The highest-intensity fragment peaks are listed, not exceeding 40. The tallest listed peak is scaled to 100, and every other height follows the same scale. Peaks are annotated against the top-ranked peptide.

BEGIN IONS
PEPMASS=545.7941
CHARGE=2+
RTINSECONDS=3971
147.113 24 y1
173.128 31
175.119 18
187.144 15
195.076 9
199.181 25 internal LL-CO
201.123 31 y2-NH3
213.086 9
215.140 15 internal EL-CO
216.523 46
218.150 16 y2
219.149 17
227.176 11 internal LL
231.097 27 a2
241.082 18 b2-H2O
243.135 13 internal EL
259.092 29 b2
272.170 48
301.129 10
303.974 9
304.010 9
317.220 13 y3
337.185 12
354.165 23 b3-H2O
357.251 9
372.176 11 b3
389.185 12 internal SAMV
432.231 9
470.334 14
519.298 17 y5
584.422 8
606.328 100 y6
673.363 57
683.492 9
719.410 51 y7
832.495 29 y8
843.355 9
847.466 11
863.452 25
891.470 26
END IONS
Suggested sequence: EELLSAMVAK
Probability: 0.99
Could also be: n/a
Calculated mass: 1089.5740 Da | Precursor mass error: -0.3 ppm | Share of listed intensity explained: 53% | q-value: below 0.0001 | Protein: Coronin-7 (CORO7, Q0V8F1) | Location: 884-893 | Precursor neutral mass: 1089.574 Da | Stretches of unproven order: A6-M7

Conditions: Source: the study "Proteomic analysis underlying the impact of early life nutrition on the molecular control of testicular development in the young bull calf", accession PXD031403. Sample: Bos taurus. The sample: material: testes parenchyma. The sample was digested using trypsin. Acquisition: HCD on Q Exactive.